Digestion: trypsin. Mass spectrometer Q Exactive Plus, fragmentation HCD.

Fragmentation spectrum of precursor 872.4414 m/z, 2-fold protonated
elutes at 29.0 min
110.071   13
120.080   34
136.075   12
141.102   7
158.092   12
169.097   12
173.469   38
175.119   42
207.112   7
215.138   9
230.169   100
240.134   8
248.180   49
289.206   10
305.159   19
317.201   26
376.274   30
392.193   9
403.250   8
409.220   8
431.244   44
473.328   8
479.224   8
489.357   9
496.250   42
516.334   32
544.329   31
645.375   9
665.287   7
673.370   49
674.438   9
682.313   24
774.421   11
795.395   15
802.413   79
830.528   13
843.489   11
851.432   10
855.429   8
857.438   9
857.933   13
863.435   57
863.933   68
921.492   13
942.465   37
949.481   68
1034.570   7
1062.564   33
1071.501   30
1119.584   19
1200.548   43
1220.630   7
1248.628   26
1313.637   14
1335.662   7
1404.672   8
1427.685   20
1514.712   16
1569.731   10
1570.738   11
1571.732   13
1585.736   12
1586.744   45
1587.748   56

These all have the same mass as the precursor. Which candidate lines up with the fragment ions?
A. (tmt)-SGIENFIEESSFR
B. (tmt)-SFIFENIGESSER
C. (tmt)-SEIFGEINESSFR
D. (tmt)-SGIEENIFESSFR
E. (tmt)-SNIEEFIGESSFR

Result: E, (tmt)-SNIEEFIGESSFR.

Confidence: high
Annotated peaks:
120.080 Imm-F
158.092 y1-NH3
175.119 y1
230.169 intact tag
289.206 a1
305.159 y2-NH3
317.201 b1
392.193 y3-NH3
403.250 a2
409.220 y3
431.244 b2
479.224 y4-NH3
496.250 y4
516.334 a3
544.329 b3
645.375 a4
665.287 y6-NH3
673.370 b4
682.313 y6
774.421 a5
795.395 y7
802.413 b5
863.435 parent-H2O^2+
863.933 parent-NH3^2+
942.465 y8
949.481 b6
1034.570 a7
1062.564 b7
1071.501 y9
1119.584 b8
1200.548 y10
1220.630 a9
1248.628 b9
1313.637 y11
1335.662 b10
1404.672 b11-H2O
1427.685 y12